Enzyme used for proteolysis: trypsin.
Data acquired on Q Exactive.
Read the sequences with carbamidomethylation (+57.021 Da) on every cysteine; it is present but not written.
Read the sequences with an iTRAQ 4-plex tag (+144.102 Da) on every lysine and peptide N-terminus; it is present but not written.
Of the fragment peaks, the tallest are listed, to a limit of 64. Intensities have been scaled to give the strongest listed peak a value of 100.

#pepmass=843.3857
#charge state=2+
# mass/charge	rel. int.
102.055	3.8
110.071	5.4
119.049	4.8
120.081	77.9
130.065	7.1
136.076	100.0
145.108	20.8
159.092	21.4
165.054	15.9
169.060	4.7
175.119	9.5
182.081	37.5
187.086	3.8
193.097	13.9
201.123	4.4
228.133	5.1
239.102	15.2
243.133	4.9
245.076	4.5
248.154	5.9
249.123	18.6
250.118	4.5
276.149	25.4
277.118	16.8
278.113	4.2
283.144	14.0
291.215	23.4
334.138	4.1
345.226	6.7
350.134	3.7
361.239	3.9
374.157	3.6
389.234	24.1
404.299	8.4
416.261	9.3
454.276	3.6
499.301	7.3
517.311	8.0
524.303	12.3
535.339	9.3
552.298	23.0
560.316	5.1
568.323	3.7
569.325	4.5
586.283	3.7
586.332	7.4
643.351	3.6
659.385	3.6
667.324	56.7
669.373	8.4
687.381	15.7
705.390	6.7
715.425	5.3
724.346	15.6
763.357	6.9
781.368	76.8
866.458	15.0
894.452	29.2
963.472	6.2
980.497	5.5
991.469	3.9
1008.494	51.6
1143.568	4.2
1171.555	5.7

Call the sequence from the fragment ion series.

Neutral precursor mass: 1684.757 Da, from m/z 843.3857 at charge 2+.

b series, N-terminal end first, starting from the mass of a proton (1.007):
b1 276.149: +275.142 = M with the terminal +144.10
b2 389.234: +113.085 = L/I
b3 552.298: +163.064 = Y
b4 667.324: +115.026 = D
b5 724.346: +57.022 = G
b6 781.368: +57.022 = G
b7 894.452: +113.084 = L/I
b8 1008.494: +114.042 = N
b9 1171.555: +163.061 = Y
Interval from the last b ion to the full peptide (MH+ less H2O): 496.20 = an open gap

These steps get as far as MLYDGGLNY{496.20}, leaving the gaps open. Any L could be I.

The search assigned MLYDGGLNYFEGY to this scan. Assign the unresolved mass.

496.20: FEGY, 496.196 by calculation
Its calculated mass is 1684.756 Da, and the precursor gives 1684.757.

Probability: 0.99
Interpreted peaks: 102.055 -> Imm-E; 120.081 -> Imm-F; 136.076 -> Imm-Y; 145.108 -> tag ion; 182.081 -> y1; 228.133 -> internal LN; 239.102 -> y2; 248.154 -> a1; 249.123 -> internal FE-CO; 250.118 -> internal NY-CO; 276.149 -> b1; 277.118 -> internal FE; 278.113 -> internal NY; 334.138 -> internal FEG; 350.134 -> y3-H2O; 361.239 -> a2; 389.234 -> b2; 524.303 -> a3; 552.298 -> b3; 667.324 -> b4; 724.346 -> b5; 763.357 -> b6-H2O; 781.368 -> b6; 866.458 -> a7; 894.452 -> b7; 980.497 -> a8; 991.469 -> b8-NH3; 1008.494 -> b8; 1143.568 -> a9; 1171.555 -> b9